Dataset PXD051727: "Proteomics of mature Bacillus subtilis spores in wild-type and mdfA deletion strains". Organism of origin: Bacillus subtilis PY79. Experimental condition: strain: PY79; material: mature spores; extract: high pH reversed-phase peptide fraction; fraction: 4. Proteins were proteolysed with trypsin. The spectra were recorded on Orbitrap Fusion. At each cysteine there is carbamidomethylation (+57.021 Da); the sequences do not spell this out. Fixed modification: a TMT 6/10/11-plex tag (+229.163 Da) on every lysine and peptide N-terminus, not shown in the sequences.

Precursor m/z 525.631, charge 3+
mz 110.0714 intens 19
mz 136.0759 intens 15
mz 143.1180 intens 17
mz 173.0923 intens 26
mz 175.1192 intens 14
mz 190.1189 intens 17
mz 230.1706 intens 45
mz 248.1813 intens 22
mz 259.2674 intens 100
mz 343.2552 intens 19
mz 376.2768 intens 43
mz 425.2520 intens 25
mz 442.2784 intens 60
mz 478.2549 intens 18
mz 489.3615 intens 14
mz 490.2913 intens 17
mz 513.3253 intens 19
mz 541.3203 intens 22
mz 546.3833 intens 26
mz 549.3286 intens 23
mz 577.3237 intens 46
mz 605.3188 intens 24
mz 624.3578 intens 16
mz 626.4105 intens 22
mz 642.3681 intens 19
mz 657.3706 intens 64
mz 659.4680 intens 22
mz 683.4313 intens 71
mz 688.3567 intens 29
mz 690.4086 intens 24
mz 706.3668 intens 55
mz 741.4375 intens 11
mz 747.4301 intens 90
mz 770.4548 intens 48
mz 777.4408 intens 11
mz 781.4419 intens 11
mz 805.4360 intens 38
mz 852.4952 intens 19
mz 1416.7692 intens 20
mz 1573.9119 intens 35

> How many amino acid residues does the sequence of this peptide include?
The peptide is 12 residues long.

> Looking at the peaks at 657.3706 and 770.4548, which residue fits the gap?
A difference of 113.0842 is observed; it matches leucine or isoleucine (L/I), residue mass 113.0841.

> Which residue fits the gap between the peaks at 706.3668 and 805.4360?
Gap 99.0692: valine (V), residue mass 99.0684.

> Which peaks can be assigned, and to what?
y6 at 657.37; y4 at 442.28; b4 at 706.37; y7 at 770.45; a3 at 577.32; whole tag at 230.17; b5 at 805.44; b4-H2O at 688.36; y4-NH3 at 425.25; b3 at 605.32; b3-CH4SO at 541.32; b4-CH4SO at 642.37; b1 at 343.26; y8-NH3 at 852.50; b2 at 490.29; y1 at 175.12; a5 at 777.44; b5-CH4SO at 741.44

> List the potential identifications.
{"LM(+15.99)N(+0.98)TVLSQPGIR": "99%"}

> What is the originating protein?
Uncharacterized protein YqgO (yqgO, P54492), residues 24 to 35.